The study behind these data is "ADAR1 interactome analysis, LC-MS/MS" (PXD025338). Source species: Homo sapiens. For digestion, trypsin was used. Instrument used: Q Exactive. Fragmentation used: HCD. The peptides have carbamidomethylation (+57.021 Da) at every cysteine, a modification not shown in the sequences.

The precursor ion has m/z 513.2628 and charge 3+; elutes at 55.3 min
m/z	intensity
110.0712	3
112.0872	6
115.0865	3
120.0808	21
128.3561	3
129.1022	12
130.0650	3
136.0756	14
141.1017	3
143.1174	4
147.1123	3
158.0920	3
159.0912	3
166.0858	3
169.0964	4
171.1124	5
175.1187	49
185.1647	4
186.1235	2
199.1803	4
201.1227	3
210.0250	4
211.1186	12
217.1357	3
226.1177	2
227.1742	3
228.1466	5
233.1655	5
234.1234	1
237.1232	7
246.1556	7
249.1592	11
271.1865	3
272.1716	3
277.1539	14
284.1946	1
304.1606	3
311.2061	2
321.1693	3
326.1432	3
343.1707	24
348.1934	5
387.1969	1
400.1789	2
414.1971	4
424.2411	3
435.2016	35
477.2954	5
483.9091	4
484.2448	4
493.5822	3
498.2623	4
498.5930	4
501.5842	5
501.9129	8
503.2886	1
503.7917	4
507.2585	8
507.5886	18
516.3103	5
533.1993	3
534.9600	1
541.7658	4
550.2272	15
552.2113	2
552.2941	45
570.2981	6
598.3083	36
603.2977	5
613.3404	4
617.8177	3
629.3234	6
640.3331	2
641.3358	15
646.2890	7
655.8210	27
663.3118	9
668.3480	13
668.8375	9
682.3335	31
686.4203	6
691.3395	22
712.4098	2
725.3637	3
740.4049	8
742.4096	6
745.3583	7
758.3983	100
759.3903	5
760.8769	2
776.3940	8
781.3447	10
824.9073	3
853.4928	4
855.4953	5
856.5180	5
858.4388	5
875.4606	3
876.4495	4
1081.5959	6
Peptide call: no reliable match
Precursor neutral mass: 1536.767 Da